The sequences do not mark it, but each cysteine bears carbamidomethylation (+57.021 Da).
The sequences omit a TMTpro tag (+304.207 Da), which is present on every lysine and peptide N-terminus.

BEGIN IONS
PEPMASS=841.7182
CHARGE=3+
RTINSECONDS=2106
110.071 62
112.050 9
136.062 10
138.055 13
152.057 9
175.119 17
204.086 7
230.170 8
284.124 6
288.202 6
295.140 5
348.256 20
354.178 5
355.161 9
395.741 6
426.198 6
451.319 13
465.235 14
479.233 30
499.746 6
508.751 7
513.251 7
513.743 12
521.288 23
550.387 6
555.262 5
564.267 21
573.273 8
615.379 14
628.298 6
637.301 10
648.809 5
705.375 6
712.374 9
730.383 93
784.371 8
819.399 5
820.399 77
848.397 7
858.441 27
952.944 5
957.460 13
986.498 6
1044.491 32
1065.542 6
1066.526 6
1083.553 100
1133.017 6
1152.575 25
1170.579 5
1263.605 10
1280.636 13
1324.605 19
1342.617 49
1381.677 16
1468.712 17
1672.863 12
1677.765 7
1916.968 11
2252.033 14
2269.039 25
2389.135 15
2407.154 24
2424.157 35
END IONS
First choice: SEPSDHSTQS[+79.9663]PQQPSNGSLR, 90%; alternatively SEPSDHST[+79.9663]QSPQQPSNGSLR, 10%
The doubt is over which residue is modified.
Calculated mass: 2522.1359 Da
Error: -1.3 ppm
Protein: Tight junction protein ZO-1 (Tjp1, A0A0G2K2P5)
Protein's organism: Rattus norvegicus
Residues whose order the peaks leave open: S1-E2, P3-S4, P14-S18
What each peak is for the leading candidate:
imm H: 110.071
y1: 175.119
y2: 288.202
internal-PQQ: 354.178
b6++: 479.233
b7-H2O++: 513.743
b2: 521.288
b8-H2O++: 564.267
b8++: 573.273
b9-H2O++: 628.298
b9++: 637.301
b4: 705.375
y7-H2O: 712.374
y7: 730.383
b12-H3PO4++: 784.371
b5: 820.399
b13-H3PO4++: 848.397
y8: 858.441
y18-H3PO4++: 952.944
b6: 957.460
y9: 986.498
b7: 1044.491
y10-H2O: 1065.542
y10-NH3: 1066.526
y10: 1083.553
y11-H3PO4: 1152.575
y12-H3PO4: 1280.636
b10-H3PO4: 1342.617
y13-H3PO4: 1381.677
y14-H3PO4: 1468.712

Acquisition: Organism(s): Rattus norvegicus. Recorded for this sample: material: hippocampus; time: aged (70 weeks old at start); extract: phosphopeptide enrichment; tmt mix: ethanol gavage and water gavage rats; fraction: 11. Proteolysis: trypsin. Instrument = Q Exactive HF.